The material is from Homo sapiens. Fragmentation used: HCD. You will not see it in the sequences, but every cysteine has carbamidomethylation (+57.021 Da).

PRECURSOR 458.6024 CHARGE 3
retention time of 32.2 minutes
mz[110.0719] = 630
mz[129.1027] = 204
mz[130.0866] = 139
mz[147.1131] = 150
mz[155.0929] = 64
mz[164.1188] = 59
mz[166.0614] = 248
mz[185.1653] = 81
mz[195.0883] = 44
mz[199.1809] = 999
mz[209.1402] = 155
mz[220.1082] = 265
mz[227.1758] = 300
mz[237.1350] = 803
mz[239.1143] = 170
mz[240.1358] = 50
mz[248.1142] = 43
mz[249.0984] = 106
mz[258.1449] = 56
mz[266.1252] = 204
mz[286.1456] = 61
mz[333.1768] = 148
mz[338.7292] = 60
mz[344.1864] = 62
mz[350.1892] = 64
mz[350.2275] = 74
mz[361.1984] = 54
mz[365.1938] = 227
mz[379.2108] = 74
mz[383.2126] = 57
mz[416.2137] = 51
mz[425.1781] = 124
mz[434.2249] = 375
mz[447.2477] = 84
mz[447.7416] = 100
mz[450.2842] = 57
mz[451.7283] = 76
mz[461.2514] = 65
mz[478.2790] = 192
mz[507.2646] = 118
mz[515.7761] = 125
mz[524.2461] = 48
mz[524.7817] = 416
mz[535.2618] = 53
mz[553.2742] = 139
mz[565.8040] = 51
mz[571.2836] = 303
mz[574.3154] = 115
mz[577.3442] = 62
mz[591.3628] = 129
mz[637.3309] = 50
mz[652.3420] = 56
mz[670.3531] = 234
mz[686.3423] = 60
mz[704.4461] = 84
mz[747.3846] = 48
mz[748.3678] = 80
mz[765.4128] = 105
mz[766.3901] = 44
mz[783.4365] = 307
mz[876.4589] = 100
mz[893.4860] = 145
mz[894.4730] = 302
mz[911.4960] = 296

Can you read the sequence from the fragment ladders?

Precursor record: m/z 458.6024 | charge 3+ | neutral mass 1372.785 Da.

Series: y; read from: C-terminus; start: water plus a proton (19.018):
y1 147.1131: +128.0953 = K
y? 333.1768: +186.0637 = maybe W, or A + D, or E + G; order not shown
y? 434.2249: +101.0481 = T
y? 571.2836: +137.0587 = H
y? 670.3531: +99.0695 = V
y? 783.4365: +113.0834 = L/I
y? 911.4960: +128.0595 = Q
Whole peptide (MH+) minus the last y ion: 462.30 = an unread stretch

The b series goes from the N-terminus, and its starting value is a proton (1.007):
b2 227.1758: +226.1685 = a gap consistent with L/I + L/I
b? 591.3628: +364.1870 = an unread stretch
b? 704.4461: +113.0833 = L/I

Given the precursor mass, the b ion at 227.1758 and the y ion at 911.4960 break bonds that are 236.13 apart: maybe H + V; order not shown

That gives [gap 226.1685][gap 236.13]QLVHT[gap 186.0637]K; these steps do not settle the rest. Any L could be I.

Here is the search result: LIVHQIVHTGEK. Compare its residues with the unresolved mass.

LI weighs 226.168, for the gap of 226.1685.
VH weighs 236.127, for the gap of 236.13.
GE weighs 186.064, for the gap of 186.0637.
Calculated mass 1372.783 Da; observed 1372.785 Da.

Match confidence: 99%
What each peak is: a2 199.18 | internal-VH 237.14 | H immonium 110.07 | y9^2 524.78 | y4 434.22 | y7 783.44 | y5 571.28 | y8-NH3 894.47 | b2 227.18 | y8 911.50 | y6 670.35 | internal-VHQ 365.19 | internal-HQ 266.13 | y1-H2O 129.10 | internal-IVHQ 478.28 | internal-HT 239.11 | internal-VH-CO 209.14 | y1 147.11 | y3 333.18 | y8-H2O 893.49 | y1-NH3 130.09 | y5-H2O 553.27 | b5 591.36 | y9-H2O^2 515.78 | internal-HTGE 425.18 | y10^2 574.32 | y8-NH3^2 447.74 | b6 704.45 | y8-H2O^2 447.25 | internal-HQI 379.21 | y9^3 350.19 | y5^2 286.15 | y7-H2O^2 383.21 | y2-H2O 258.14 | y6-H2O 652.34 | y4-H2O 416.21 | y10-NH3^2 565.80